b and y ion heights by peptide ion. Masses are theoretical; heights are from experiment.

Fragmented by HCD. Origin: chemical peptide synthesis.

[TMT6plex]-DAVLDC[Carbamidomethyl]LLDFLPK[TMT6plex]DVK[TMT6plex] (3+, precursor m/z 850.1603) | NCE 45
```text
345.197=66 b1
376.276=30 y1
416.234=87 b2
475.344=50 y2
515.303=100 b3
522.845=22 y5²⁺
579.387=5 y6²⁺
590.371=17 y3
628.387=43 b4
652.921=5 y7²⁺
743.414=95 b5
903.444=53 b6
947.629=5 y4
1016.528=20 b7
1044.682=36 y5
1102.642=1 y15²⁺
1129.612=6 b8
1157.766=3 y6
1244.639=26 b9
1304.834=2 y7
1391.708=3 b10
1419.861=2 y8
1504.792=1 b11
```

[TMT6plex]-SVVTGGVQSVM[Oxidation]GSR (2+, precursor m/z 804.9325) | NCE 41
```text
175.119=40 y1
262.151=9 y2
317.202=100 b1
319.172=25 y3
416.271=87 b2
515.339=59 b3
616.387=25 b4
673.408=18 b5
730.430=76 b6
829.498=42 b7
957.557=18 b8
1044.589=11 b9
1094.526=2 y11
1143.657=2 b10
1347.714=1 b12
```

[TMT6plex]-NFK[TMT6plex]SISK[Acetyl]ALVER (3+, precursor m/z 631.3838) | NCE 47
```text
175.119=100 y1
304.162=11 y2
344.213=41 b1
403.230=10 y3
424.773=10 b3²⁺
468.289=33 b4²⁺
491.282=16 b2
516.314=8 y4
524.831=20 b5²⁺
568.347=36 b6²⁺
587.351=19 y5
653.400=39 b7²⁺
688.919=29 b8²⁺
701.435=3 y10²⁺
757.457=8 y6
774.969=4 y11²⁺
844.489=22 y7
848.539=4 b3
935.571=4 b4
957.573=9 y8
1044.605=19 y9
1048.656=5 b5
1135.688=6 b6
```